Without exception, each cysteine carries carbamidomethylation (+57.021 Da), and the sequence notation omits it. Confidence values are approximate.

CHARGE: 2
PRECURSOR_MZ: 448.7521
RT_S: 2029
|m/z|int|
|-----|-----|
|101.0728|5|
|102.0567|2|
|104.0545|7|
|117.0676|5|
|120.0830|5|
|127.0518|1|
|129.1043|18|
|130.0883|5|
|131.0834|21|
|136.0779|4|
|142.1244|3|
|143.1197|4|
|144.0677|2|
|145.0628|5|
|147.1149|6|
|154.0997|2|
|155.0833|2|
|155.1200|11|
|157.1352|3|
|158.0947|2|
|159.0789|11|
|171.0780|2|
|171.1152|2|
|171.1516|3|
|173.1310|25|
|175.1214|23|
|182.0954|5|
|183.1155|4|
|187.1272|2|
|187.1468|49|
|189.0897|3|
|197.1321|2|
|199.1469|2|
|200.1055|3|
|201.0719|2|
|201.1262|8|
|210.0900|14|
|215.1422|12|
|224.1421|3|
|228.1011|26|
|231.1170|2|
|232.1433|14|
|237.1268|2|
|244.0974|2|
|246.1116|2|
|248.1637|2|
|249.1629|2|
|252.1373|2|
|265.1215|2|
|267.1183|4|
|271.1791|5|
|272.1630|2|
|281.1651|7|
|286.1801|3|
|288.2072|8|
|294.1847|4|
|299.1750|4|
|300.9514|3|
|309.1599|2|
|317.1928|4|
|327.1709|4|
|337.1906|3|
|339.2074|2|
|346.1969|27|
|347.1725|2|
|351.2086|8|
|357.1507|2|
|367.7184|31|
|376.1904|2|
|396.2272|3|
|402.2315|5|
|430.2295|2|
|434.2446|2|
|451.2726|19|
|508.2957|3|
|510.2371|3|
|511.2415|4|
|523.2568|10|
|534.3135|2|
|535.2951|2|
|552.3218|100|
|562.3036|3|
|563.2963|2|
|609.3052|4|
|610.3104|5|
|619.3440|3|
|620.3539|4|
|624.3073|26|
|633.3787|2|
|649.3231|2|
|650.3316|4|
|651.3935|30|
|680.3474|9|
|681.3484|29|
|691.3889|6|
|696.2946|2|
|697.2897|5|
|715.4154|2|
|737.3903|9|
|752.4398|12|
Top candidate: GSTVTYLR
Confidence: confident
Not ruled out: none in contention
Mods: none
Error: +14.8 ppm
Explained intensity: 37%
Cleavages seen: 6 of 7
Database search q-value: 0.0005
Neutral mass: 895.490 Da
Annotation: {"175.1214": "y1", "288.2072": "y2", "451.2726": "y3", "552.3218": "y4", "651.3935": "y5", "752.4398": "y6", "145.0628": "b2", "246.1116": "b3", "158.0947": "y1-NH3", "271.1791": "y2-NH3", "434.2446": "y3-NH3", "534.3135": "y4-H2O", "535.2951": "y4-NH3", "633.3787": "y5-H2O", "317.1928": "y5-H2O²⁺", "367.7184": "y6-H2O²⁺", "127.0518": "b2-H2O", "228.1011": "b3-H2O", "327.1709": "b4-H2O", "117.0676": "a2", "136.0779": "Y immonium"}

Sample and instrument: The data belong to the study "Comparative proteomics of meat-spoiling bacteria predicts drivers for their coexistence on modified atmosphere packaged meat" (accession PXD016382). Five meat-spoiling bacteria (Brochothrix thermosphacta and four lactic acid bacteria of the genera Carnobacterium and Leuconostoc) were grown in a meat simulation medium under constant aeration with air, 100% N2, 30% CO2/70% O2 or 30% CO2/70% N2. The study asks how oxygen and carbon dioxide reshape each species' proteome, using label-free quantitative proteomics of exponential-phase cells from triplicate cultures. The sample: material: bacterial cells; medium: meat simulation medium; time: exponential growth phase. Enzyme: trypsin. These are HCD spectra acquired on Q Exactive HF-X.